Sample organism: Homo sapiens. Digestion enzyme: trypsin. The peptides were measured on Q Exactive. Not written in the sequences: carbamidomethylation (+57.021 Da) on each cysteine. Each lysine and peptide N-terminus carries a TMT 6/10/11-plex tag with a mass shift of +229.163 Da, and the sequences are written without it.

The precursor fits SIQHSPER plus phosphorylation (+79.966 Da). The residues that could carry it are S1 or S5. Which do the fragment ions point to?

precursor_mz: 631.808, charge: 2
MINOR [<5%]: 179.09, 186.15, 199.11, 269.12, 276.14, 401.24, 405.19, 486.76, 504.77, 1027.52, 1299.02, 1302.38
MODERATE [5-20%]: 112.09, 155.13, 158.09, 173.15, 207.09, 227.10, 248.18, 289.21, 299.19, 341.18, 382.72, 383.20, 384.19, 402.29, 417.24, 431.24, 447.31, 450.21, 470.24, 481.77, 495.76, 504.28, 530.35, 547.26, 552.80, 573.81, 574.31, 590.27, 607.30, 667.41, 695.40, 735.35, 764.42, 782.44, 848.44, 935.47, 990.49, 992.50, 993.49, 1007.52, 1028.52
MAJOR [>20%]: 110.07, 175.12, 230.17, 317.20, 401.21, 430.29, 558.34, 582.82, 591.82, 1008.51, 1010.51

Take b1 at 317.20, b2 at 430.29 and b3 at 558.34: this evidence fits S5 and not S1. SIQHS(+79.97)PER, modified at S5.

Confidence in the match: 0.99
Fragment annotation:
m/z 110.07: imm H
m/z 112.09: imm R-17
m/z 158.09: y1-17
m/z 175.12: y1
m/z 199.11: internal-PE-28
m/z 227.10: internal-PE
m/z 230.17: tag ion
m/z 289.21: a1
m/z 317.20: b1
m/z 382.72: b5-98(2+)
m/z 383.20: y3-18
m/z 384.19: y3-17
m/z 401.21: y3
m/z 402.29: a2
m/z 430.29: b2
m/z 431.24: b6-98(2+)
m/z 470.24: y4-98
m/z 495.76: b7-98(2+)
m/z 530.35: a3
m/z 558.34: b3
m/z 582.82: precursor-98(2+)
m/z 607.30: y5-98
m/z 667.41: a4
m/z 695.40: b4
m/z 735.35: y6-98
m/z 764.42: b5-98
m/z 848.44: y7-98